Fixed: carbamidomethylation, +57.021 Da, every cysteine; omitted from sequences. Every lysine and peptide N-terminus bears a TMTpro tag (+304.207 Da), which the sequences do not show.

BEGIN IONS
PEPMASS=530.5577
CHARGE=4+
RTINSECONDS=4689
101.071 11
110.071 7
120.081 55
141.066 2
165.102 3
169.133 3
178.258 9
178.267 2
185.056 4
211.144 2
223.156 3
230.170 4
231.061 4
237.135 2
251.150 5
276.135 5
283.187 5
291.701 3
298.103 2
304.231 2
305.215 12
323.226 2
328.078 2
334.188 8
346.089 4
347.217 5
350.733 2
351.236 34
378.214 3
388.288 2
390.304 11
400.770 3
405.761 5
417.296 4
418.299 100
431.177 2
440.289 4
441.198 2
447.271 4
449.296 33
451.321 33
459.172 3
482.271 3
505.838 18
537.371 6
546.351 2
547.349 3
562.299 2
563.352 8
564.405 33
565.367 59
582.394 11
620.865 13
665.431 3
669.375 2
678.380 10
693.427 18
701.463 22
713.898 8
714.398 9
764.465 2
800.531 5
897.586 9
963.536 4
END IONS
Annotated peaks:
- 451.321: y1 +K
- 564.405: y2 +L
- 701.463: y3 +H
- 351.236: y3++
- 800.531: y4 +V
- 400.770: y4++
- 897.586: y5 +P
- 449.296: y5++
- 505.838: y6++ +L
- 563.352: y7++ +D
- 620.865: y8++ +N(deam)
- 678.380: y9++ +D
- 713.898: y10++ +A
- 418.299: b1 +L
- 565.367: b2 +F
- 693.427: b3 +Q
- 764.465: b4 +A
- 669.375: y9-H2O++
- 390.304: a1
- 537.371: a2
- 665.431: a3
- 211.144: LP internal
- 223.156: HL-CO internal
- 231.061: DN(deam) internal
- 237.135: VH internal
- 251.150: HL internal
- 276.135: FQ internal
- 334.188: PVH internal
- 346.089: DN(deam)D internal
- 441.198: N(deam)DLP internal
- 447.271: LPVH internal
- 459.172: DN(deam)DL internal
- 101.071: immonium Q
- 110.071: immonium H
- 120.081: immonium F
- 305.215: tag ion
- 714.398: y10++ iso1
Plausible peptides:
#1 LFQADN(deam)DLPVHLK, probability 0.99
Modifications: deamidation on N6; Theoretical neutral mass: 2118.1970 Da; Error: +2.2 ppm; Share of listed intensity explained: 86%; Cleavages seen: 12 of 12; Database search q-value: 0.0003; Protein: Cytochrome c oxidase subunit 7A1, mitochondrial (Cox7a1, P56392); Species: Mus musculus; Observed mass: 2118.202 Da; Stretches of unproven order: none

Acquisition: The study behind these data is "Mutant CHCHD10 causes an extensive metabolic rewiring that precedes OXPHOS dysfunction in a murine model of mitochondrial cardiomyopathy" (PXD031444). Organism of origin: Mus musculus. The sample: material: heart. Proteins were digested with trypsin. Instrument: Orbitrap Fusion Lumos; fragmentation: HCD.